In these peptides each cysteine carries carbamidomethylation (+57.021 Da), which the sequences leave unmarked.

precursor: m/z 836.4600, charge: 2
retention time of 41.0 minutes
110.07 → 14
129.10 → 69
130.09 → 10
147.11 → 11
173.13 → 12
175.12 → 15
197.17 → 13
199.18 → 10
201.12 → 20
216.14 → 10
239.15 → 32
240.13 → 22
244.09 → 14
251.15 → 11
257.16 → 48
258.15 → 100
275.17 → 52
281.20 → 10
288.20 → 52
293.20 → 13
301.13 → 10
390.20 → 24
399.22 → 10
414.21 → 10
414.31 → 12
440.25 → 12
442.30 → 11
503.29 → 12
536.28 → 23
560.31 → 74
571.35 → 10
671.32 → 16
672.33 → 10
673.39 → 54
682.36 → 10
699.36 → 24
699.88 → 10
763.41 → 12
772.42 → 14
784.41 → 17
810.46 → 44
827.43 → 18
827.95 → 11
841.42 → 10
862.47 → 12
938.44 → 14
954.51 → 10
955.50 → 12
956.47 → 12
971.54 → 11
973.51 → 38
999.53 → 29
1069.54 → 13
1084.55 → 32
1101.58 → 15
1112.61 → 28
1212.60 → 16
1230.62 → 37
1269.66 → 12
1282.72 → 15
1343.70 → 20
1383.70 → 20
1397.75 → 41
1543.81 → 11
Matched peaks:
147.11  y1
275.17  y2
390.20  y3
503.29  y4
560.31  y5
673.39  y6
810.46  y7
973.51  y8
1101.58  y9
1230.62  y10
1343.70  y11
1543.81  y13
772.42  y13²⁺
216.14  b2
442.30  b4
571.35  b5
862.47  b7
999.53  b8
1112.61  b9
1282.72  b11
1397.75  b12
763.41  b13²⁺
129.10  y1-H2O
130.09  y1-NH3
257.16  y2-H2O
258.15  y2-NH3
955.50  y8-H2O
1084.55  y9-NH3
1212.60  y10-H2O
414.31  a4
971.54  a8
827.95  p-NH3²⁺
173.13  int SL-CO
201.12  int SL
244.09  int DQ
251.15  int HL
301.13  int YH
399.22  int LGLD
110.07  H immonium
Possible peptides: {"KSLLEQYHLGLDQK": 0.99}
Mods: none
Molecular formula: C75H122N20O23
Calculated monoisotopic mass: 1670.8992 Da
Precursor mass error: +3.8 ppm

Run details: Sample organism: Homo sapiens. MS2 fragmentation method: HCD.